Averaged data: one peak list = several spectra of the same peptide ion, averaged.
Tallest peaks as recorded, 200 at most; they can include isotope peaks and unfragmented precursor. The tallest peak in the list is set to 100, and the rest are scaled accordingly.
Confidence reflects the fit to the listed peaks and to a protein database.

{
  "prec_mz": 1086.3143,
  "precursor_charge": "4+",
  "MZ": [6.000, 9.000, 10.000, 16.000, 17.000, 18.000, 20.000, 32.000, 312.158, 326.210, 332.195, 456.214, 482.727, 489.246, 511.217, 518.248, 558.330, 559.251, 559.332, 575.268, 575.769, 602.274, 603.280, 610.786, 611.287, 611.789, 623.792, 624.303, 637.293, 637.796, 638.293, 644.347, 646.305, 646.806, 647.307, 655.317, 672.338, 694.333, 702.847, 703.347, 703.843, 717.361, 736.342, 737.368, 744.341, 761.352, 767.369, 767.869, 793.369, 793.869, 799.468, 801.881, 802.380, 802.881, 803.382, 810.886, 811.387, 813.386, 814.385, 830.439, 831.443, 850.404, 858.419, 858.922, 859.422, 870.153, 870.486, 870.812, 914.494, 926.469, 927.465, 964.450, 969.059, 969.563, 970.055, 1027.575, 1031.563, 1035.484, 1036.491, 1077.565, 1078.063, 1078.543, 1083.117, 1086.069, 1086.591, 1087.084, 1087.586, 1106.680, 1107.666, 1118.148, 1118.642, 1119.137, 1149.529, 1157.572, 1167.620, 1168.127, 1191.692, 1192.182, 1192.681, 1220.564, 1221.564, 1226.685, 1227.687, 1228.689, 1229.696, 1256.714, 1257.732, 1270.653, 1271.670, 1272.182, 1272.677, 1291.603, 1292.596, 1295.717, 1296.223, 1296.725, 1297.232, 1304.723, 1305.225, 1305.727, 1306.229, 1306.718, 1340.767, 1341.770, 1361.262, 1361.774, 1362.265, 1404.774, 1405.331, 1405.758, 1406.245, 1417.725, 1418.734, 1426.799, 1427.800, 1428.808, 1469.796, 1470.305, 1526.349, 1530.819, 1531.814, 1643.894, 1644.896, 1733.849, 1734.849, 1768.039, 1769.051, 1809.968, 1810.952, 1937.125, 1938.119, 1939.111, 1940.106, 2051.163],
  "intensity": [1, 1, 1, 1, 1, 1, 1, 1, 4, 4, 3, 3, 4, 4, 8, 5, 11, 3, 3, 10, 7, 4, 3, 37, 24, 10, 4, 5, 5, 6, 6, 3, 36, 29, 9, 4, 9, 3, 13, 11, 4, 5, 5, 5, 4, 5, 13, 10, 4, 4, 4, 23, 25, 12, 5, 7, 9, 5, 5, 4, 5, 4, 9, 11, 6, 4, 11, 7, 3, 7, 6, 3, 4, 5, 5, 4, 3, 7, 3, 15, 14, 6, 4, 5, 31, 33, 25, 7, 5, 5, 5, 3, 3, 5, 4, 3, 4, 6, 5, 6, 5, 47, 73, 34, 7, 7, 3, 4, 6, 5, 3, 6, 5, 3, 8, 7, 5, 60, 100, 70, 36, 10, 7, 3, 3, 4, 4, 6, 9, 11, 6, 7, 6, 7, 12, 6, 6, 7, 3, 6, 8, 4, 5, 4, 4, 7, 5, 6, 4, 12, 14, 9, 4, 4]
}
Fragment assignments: 610.786 b11^2 | 646.305 b12^2 | 646.806 b12^2+i | 802.380 b15-NH3^2 | 611.287 b11^2+i | 801.881 b15-H2O^2 | 1938.119 y17+i | 702.847 b13^2 | 767.369 b14^2 | 1937.125 y17 | 802.881 b15-NH3^2+i | 703.347 b13^2+i | 858.922 b16-NH3^2 | 558.330 y5 | 870.486 y23^3 | 575.268 b10^2 | 611.789 b11^2+2i | 767.869 b14^2+i | 1939.111 y17+2i | 647.307 b12^2+2i | 811.387 b15^2+i | 858.419 b16-H2O^2 | 1296.223 y23-H2O^2 | 1470.305 y26^2+i | 870.812 y23^3+i | 1035.484 b9 | 810.886 b15^2 | 575.769 b10^2+i | 1296.725 y23-H2O^2+i | 637.796 b12-NH3^2 | 1469.796 y26^2 | 1291.603 b12 | 638.293 b12-NH3^2+i | 859.422 b16-NH3^2+i | 1220.564 b11 | 518.248 b9^2 | 1292.596 b12+i | 969.563 y17^2+i | 970.055 y17^2+2i | 1297.232 y23-H2O^2+2i | 637.293 b5 | 1221.564 b11+i | 803.382 b15-NH3^2+2i | 969.059 y17^2 | 602.274 b11-NH3^2 | 1027.575 y9 | 850.404 b7 | 703.843 b13^2+2i | 799.468 y7 | 1734.849 b16+i | 1083.117 y19^2 | 1733.849 b16 | 482.727 b8^2 | 1940.106 y17+3i | 1526.349 y27^2 | 914.494 y8 | 1149.529 b10 | 559.332 y5+i | 694.333 b13-NH3^2 | 456.214 b4-H2O | 964.450 b8 | 1036.491 b9+i
Sequence: HHQAYVNNANAALESLPEFAN(deam)LPVEELITKLDQLPADKK, 99%
Modified residues: deamidation on N21; Formula: C194H305N51O62; Matched intensity: 37%; Order not fixed by the main ion series: H1-Y5, V6-N7, P17-A20, N21-L22, P23-K30, Q33-L34, P35-K39

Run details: Origin (species): Escherichia coli. Precursor fragmentation: HCD.